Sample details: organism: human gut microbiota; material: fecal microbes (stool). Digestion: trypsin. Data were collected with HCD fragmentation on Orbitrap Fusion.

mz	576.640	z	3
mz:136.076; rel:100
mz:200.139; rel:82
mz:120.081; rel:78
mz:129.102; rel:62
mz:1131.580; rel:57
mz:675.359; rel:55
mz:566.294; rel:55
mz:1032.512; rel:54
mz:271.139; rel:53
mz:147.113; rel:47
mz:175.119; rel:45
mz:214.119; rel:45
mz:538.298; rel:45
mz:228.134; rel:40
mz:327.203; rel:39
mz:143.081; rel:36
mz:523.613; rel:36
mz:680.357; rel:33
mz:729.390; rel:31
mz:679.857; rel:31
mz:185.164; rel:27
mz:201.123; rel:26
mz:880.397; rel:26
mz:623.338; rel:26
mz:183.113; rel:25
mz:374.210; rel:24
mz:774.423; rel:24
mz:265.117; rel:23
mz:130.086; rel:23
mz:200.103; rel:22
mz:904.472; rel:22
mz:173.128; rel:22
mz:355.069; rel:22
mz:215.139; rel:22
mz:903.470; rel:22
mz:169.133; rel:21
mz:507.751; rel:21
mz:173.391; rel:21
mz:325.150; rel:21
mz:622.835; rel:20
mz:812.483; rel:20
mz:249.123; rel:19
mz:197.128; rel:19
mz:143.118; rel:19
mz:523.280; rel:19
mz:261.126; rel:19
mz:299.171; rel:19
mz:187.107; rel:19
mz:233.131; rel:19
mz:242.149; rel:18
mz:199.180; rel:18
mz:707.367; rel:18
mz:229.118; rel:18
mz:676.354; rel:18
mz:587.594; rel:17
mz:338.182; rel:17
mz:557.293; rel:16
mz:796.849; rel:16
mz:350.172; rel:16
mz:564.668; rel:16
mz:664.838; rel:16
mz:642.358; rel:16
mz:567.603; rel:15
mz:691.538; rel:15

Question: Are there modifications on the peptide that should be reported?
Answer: None.

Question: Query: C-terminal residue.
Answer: Arginine, symbol R.

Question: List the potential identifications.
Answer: AAQVNIVEEVHTVYR (very strong, 99%)

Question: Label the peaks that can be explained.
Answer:
136.08  Y immonium
1131.58  y9
675.36  y5
566.29  y9++
1032.51  y8
271.14  b3
175.12  y1
538.30  y4
327.20  int VNI
143.08  b2
680.36  y11++ M+1
729.39  y12++
679.86  y11++
623.34  y10++ M+1
774.42  y6
904.47  y7 M+1
903.47  y7
507.75  y8-H2O++
622.84  y10++
299.17  int AQV
338.18  y2
557.29  y9-H2O++

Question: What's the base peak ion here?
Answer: The m/z 136.076 peak is Y immonium, meaning the immonium ion of tyrosine.

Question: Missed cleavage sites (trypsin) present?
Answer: The peptide contains none.

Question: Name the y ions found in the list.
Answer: y1, y2, y4, y5, y6, y7, y8, y9, y10, y11 and y12.